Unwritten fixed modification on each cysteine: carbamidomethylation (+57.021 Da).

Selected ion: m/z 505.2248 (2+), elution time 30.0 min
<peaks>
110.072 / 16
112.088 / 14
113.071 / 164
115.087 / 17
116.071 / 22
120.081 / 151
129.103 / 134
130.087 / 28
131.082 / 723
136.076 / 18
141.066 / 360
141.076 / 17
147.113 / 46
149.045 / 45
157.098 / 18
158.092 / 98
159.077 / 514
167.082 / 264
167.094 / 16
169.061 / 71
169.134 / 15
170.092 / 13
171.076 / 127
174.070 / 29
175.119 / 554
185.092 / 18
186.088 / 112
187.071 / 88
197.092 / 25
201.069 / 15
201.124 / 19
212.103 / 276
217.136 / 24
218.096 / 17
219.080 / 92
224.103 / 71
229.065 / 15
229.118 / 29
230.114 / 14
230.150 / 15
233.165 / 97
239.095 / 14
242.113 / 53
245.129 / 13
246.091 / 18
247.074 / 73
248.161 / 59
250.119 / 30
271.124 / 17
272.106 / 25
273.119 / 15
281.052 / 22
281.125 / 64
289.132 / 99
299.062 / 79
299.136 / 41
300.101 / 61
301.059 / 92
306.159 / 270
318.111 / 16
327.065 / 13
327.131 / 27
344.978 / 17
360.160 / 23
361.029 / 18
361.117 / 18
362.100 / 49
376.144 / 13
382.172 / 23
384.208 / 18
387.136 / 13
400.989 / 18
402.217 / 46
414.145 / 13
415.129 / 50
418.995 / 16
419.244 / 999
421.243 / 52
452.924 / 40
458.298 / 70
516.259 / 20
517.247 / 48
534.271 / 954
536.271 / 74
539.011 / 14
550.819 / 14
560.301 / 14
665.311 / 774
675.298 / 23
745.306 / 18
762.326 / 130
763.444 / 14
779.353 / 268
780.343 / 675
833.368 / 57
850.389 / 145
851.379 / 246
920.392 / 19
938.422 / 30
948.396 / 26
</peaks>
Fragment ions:
175.119 y1 +R
306.159 y2 +M
419.244 y3 +L
534.271 y4 +D
665.311 y5 +M
780.343 y6 +N[+0.9840]
851.379 y7 +A
159.077 b2 +AS
230.114 b3 +A
158.092 y1-17
289.132 y2-17
402.217 y3-17
516.259 y4-18
517.247 y4-17
762.326 y6-18
833.368 y7-18
920.392 y8-18
141.066 b2-18
212.103 b3-18
327.131 b4-18
131.082 a2
187.071 internal-AN[+0.9840]
201.124 internal-DL-28
219.080 internal-N[+0.9840]M-28
229.118 internal-DL
247.074 internal-N[+0.9840]M
318.111 internal-AN[+0.9840]M
360.160 internal-MDL
362.100 internal-N[+0.9840]MD
112.088 imm. R-17
Peptide candidates:
1. ASAN[+0.9840]MDLMR, probability 99%
Mods: deamidation on N4 | Theoretical neutral mass: 1008.4369 Da | Share of listed intensity explained: 69% | Source protein: Cytosol aminopeptidase (LAP3, P28838) | Residues: 295-303 | Organism: Homo sapiens | Precursor neutral mass: 1008.435 Da | Order taken from the database: A1-S2

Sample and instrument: Organism: Homo sapiens. Proteins were proteolysed with trypsin. The experiment used HCD for fragmentation.